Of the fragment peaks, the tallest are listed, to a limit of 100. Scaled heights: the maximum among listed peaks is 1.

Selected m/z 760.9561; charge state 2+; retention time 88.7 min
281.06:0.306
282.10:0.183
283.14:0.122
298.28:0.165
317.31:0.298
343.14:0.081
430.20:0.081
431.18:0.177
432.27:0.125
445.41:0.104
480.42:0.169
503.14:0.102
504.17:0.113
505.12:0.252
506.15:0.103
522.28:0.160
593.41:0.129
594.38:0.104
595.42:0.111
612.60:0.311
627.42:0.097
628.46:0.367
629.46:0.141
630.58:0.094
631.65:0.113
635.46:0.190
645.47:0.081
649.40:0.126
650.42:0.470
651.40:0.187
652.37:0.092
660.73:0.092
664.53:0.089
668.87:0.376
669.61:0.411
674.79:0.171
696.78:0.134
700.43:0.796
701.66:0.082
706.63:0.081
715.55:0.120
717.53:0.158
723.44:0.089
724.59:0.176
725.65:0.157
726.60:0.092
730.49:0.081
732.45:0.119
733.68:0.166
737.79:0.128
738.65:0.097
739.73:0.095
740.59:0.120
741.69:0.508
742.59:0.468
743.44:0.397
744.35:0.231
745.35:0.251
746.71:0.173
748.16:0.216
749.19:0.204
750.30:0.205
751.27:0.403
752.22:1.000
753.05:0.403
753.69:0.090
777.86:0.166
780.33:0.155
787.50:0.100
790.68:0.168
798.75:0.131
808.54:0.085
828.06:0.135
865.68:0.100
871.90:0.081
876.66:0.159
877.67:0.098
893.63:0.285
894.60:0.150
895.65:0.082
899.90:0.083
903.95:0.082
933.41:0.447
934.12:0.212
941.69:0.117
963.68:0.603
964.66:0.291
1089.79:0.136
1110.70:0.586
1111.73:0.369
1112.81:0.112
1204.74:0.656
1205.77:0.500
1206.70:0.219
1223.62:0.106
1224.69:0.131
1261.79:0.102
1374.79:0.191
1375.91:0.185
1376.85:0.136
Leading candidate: unknown

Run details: Species: Homo sapiens. Experimental condition: material: breast cancer cell line chromatin; extract: chromatin immunoprecipitation (RIME). Protease for the digest: trypsin. Instrument: LTQ Orbitrap Velos; fragmentation: CID. Fragment masses are of low resolution, good to about 0.5 m/z.